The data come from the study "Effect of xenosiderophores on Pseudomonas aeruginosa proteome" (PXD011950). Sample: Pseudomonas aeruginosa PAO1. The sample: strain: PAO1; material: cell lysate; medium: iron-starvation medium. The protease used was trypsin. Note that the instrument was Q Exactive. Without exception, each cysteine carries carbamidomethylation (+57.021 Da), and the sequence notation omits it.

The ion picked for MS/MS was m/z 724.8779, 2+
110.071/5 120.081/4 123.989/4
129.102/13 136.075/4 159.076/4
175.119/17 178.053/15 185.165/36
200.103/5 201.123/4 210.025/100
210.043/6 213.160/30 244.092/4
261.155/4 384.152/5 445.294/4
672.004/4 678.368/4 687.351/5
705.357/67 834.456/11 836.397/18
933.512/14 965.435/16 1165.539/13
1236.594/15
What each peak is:
261.155	y_2+
705.357	y_6+
836.397	y_7+
965.435	y_8+
1236.594	y_11+
213.160	b_2+
129.102	y_1-H2O+
687.351	y_6-H2O+
185.165	a_2+
159.076	int AS
201.123	int SL
136.075	imm. Y
What it could be:
- VLASLEMPPSYNK, 99%
PTMs: none; Elemental formula: C65H105N15O20S; Theoretical neutral mass: 1447.7381 Da; Intensity explained: 50%; Bonds covered: 5 of 12; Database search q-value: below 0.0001; Protein: Transcriptional regulator FleQ (fleQ, G3XCV0); Residues: 101-113; Protein's organism: Pseudomonas aeruginosa; Neutral mass: 1447.741 Da